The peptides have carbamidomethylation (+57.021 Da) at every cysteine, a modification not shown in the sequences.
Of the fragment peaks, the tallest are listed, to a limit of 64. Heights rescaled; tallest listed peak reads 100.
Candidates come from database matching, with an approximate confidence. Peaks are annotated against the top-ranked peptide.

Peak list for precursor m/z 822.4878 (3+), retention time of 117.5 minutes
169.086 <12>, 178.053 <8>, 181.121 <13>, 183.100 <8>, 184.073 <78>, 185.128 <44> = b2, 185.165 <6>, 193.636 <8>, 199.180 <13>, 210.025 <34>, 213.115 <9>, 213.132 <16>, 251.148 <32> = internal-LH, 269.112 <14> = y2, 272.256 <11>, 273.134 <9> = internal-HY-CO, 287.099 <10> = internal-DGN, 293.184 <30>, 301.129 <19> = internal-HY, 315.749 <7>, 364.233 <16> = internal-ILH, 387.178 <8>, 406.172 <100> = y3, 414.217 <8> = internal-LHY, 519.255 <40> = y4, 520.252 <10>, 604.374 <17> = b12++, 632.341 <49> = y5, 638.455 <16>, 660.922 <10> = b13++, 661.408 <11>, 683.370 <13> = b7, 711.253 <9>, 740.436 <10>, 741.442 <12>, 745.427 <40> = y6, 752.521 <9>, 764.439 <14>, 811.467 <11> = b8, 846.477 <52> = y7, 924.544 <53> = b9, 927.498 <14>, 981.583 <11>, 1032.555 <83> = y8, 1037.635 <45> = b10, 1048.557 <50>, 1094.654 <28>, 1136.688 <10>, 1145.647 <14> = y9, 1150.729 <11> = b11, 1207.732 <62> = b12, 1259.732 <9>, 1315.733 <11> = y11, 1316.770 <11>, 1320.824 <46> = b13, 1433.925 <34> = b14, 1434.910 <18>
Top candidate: AIVDGNLKLILGLIWTLILHYS
Match probability: 0.99
Molecular formula: C119H193N27O29 | Theoretical neutral mass: 2464.4458 Da | Matched intensity: 63% | Cleavages seen: 15 of 21 | Precursor neutral mass: 2464.442 Da | Residues the ladder does not order: A1-I2, V3-L7, Y21-S22

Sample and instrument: Species: Homo sapiens. Fragmentation: HCD.